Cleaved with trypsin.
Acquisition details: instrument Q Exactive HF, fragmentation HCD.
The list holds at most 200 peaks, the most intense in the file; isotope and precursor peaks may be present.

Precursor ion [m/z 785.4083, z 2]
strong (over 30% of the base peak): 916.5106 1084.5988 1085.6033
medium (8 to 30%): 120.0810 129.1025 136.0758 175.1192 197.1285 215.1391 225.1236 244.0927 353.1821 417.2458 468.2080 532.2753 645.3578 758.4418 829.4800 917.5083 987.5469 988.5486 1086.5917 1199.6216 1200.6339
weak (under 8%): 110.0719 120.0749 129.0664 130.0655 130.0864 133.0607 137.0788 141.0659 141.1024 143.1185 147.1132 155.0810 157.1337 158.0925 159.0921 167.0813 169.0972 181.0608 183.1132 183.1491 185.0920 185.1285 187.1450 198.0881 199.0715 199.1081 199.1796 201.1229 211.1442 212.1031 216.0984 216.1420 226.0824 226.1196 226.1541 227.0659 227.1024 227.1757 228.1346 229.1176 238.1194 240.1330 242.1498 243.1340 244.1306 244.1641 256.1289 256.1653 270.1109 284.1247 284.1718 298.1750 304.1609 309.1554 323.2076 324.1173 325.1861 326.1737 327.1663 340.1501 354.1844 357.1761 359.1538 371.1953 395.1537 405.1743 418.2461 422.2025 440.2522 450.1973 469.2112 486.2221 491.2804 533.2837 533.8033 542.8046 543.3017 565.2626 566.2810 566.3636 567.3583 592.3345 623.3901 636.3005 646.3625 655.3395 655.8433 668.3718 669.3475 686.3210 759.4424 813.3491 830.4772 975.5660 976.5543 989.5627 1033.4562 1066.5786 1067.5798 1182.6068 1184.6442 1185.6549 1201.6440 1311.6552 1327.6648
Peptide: ELQDPASAILDIER
How sure: confident
Mods: none
Molecular formula: C67H112N18O25
Theoretical neutral mass: 1568.8046 Da
Precursor neutral mass: 1568.802 Da
Marked peaks: 141.1024: int PA-CO, 157.1337: int AI-CO, 158.0925: y1-NH3, 169.0972: int PA, 175.1192: y1, 185.1285: int AI, 199.1796: int IL-CO, 201.1229: int LD-CO, 215.1391: a2, 216.0984: int QD-CO, 216.1420: a2 isotope, 225.1236: b2-H2O, 227.1757: int IL, 229.1176: int LD, 238.1194: int PAS-H2O, 242.1498: int LQ, 243.1340: b2, 244.0927: int QD, 256.1289: int PAS, 284.1247: int DPA, 304.1609: y2, 327.1663: int PASA, 353.1821: b3-H2O, 354.1844: b3-H2O isotope, 357.1761: int LQD, 371.1953: b3, 417.2458: y3, 418.2461: y3 isotope, 440.2522: int PASAI, 468.2080: b4-H2O, 469.2112: b4-H2O isotope, 486.2221: b4, 532.2753: y4, 533.2837: y4 isotope, 533.8033: y10-H2O 2+, 542.8046: y10 2+, 565.2626: b5-H2O, 636.3005: b6-H2O, 645.3578: y5, 646.3625: y5 isotope, 655.3395: y12-H2O 2+, 655.8433: y12-H2O 2+ isotope, 758.4418: y6, 759.4424: y6 isotope, 829.4800: y7, 830.4772: y7 isotope, 916.5106: y8, 917.5083: y8 isotope, 987.5469: y9, 988.5486: y9 isotope, 1067.5798: y10-NH3, 1084.5988: y10, 1085.6033: y10 isotope, 1182.6068: y11-NH3, 1199.6216: y11, 1200.6339: y11 isotope, 1201.6440: y11 2nd isotope